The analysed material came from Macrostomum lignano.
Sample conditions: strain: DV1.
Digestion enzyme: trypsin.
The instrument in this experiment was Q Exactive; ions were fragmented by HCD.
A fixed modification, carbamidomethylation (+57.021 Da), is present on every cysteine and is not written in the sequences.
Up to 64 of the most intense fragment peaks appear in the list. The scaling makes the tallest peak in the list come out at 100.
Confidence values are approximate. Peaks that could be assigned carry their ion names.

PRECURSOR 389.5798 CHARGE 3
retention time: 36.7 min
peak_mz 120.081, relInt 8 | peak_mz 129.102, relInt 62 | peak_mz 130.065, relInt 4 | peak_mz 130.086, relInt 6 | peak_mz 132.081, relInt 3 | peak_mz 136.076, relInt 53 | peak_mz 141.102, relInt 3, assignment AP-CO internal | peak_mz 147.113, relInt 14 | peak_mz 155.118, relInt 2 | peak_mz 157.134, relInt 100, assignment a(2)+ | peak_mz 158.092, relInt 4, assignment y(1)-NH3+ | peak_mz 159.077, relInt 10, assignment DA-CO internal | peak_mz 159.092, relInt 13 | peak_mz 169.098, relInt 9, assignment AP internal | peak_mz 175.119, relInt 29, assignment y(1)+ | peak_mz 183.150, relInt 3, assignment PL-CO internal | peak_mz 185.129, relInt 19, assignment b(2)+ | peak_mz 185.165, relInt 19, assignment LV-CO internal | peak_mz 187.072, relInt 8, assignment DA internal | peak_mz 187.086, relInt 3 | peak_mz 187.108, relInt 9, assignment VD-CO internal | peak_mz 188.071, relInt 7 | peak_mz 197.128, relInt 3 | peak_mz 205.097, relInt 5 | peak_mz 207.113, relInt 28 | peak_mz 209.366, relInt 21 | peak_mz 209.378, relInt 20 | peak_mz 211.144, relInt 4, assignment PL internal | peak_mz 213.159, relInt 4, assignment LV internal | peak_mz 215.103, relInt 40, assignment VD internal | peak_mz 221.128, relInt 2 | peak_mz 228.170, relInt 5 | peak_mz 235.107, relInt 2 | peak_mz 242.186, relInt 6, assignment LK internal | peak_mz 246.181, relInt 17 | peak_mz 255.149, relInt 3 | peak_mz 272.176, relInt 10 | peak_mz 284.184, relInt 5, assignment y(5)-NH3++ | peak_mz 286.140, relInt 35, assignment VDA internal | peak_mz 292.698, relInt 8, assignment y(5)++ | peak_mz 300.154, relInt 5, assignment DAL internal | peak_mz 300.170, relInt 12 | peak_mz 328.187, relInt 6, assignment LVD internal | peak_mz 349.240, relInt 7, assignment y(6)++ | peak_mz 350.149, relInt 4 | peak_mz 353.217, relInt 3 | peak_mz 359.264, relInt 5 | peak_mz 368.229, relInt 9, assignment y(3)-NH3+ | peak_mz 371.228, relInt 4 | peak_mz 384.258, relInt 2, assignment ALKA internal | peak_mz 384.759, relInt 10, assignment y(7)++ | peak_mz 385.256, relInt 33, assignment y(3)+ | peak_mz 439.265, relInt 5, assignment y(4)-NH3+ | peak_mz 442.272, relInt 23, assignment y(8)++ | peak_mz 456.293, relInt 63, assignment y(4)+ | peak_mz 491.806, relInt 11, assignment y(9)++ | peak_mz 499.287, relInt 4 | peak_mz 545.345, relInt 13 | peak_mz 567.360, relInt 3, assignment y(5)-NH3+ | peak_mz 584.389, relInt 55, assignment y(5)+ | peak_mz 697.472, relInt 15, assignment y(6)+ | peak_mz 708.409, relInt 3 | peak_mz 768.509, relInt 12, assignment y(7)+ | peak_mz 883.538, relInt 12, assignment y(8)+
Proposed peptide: ALVDALKAPLR
Certainty: secure
Modified residues: none
Theoretical neutral mass: 1165.7183 Da
Mass error: -0.6 ppm
Explained intensity: 64%
Cleavages seen: 8 of 10
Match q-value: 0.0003
Observed mass: 1165.718 Da